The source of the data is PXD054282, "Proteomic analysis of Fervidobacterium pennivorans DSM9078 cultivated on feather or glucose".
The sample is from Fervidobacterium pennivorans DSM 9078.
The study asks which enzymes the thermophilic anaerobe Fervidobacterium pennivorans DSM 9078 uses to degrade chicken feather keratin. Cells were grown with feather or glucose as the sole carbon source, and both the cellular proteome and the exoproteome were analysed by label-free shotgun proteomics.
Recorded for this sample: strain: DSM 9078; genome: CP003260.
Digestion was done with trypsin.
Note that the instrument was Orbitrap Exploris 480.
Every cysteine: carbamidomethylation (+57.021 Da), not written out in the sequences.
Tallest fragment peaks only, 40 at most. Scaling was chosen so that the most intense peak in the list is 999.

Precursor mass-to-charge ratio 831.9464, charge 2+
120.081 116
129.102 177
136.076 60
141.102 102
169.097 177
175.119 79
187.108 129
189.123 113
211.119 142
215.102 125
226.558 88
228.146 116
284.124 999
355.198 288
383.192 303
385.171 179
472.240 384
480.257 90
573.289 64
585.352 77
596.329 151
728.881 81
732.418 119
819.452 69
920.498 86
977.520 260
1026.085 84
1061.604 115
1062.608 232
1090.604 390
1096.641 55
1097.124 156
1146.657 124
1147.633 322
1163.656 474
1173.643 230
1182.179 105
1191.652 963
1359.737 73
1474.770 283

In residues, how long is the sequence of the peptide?
16 amino acid residues.

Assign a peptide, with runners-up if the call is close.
{"ARPFLFSTGLTPADVA": "secure"}

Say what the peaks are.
{"Imm-F": 120.081, "internal-PA-CO": 141.102, "internal-PA": 169.097, "internal-DV-CO": 187.108, "y2": 189.123, "b2-NH3": 211.119, "internal-DV": 215.102, "b2": 228.146, "internal-PAD": 284.124, "internal-PADV": 383.192, "internal-TPAD": 385.171, "y5": 472.240, "b9-H2O^2": 480.257, "y6": 573.289, "b5": 585.352, "b11^2": 596.329, "b14-H2O^2": 728.881, "b6": 732.418, "b7": 819.452, "b8": 920.498, "b9": 977.520, "a10": 1062.608, "b10": 1090.604, "a11": 1163.656, "b11-H2O": 1173.643, "b11": 1191.652, "b13": 1359.737, "b14": 1474.770}

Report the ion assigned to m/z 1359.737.
m/z 1359.737 is due to b13, that is, the first 13 residues (ARPFLFSTGLTPA), charge 1+.

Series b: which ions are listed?
b2, b5, b6, b7, b8, b9, b10, b11, b13 and b14.

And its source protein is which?
8-amino-7-ketopelargonate synthase (Ferpe_1636, H9UDV1), residues 266 to 281.

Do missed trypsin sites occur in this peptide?
Missed cleavages: none.